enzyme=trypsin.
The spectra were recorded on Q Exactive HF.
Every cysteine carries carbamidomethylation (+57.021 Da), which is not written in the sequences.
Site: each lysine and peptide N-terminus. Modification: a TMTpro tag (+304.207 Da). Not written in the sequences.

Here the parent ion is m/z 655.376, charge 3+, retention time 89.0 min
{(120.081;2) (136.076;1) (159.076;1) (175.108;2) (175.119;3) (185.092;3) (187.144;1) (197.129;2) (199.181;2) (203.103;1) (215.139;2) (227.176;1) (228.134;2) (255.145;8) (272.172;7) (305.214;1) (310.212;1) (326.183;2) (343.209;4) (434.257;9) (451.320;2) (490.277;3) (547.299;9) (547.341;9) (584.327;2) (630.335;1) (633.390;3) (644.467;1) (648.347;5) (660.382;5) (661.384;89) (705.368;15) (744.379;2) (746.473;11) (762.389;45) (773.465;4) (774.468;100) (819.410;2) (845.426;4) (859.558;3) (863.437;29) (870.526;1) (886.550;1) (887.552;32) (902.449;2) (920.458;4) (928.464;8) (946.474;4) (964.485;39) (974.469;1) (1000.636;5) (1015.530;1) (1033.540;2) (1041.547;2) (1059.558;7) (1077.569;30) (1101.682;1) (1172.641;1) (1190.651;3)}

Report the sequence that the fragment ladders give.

Converting the precursor at m/z 655.376 (3+) to neutral mass gives 1963.106 Da.

Reading from the C-terminal end, the y series starts at water plus a proton (19.018):
y1 175.119: +156.101 = R
y2 272.172: +97.053 = P
y3 343.209: +71.037 = A
y4 490.277: +147.068 = F
y5 547.299: +57.022 = G
y6 648.347: +101.048 = T
y7 705.368: +57.021 = G
y8 762.389: +57.021 = G
y9 863.437: +101.048 = T
y10 964.485: +101.048 = T
y11 1077.569: +113.084 = L/I
y12 1190.651: +113.082 = L/I
The last y ion falls 773.46 short of MH+, which corresponds to an unread stretch

b series from the N-terminal end, starting value H+ (1.007):
b1 434.257: +433.250 = E with the terminal +304.21
b2 547.341: +113.084 = L/I
b3 661.384: +114.043 = N
b4 774.468: +113.084 = L/I
b5 887.552: +113.084 = L/I
b6 1000.636: +113.084 = L/I
b7 1101.682: +101.046 = T

So the match is ELNLILTTGGTGFAPR, and its mass works out to 1963.106 Da. The ladders do not distinguish L from I.

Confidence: 0.99
Peak labels: 120.081: Imm-F | 159.076: int(TG) | 175.108: int(TT-CO) | 175.119: y1+ | 185.092: int(TT-H2O) | 187.144: int(LT-CO) | 197.129: int(LT-H2O) | 199.181: int(LI-CO) | 203.103: int(TT) | 215.139: int(LT) | 227.176: int(LI) | 228.134: int(LN) | 255.145: y2-NH3+ | 272.172: y2+ | 305.214: tag ion | 326.183: y3-NH3+ | 343.209: y3+ | 434.257: b1+ | 490.277: y4+ | 547.299: y5+ | 547.341: b2+ | 630.335: y6-H2O+ | 633.390: a3+ | 648.347: y6+ | 661.384: b3+ | 705.368: y7+ | 744.379: y8-H2O+ | 746.473: a4+ | 762.389: y8+ | 774.468: b4+ | 845.426: y9-H2O+ | 859.558: a5+ | 863.437: y9+ | 870.526: b5-NH3+ | 887.552: b5+ | 946.474: y10-H2O+ | 964.485: y10+ | 1000.636: b6+ | 1059.558: y11-H2O+ | 1077.569: y11+ | 1101.682: b7+ | 1172.641: y12-H2O+ | 1190.651: y12+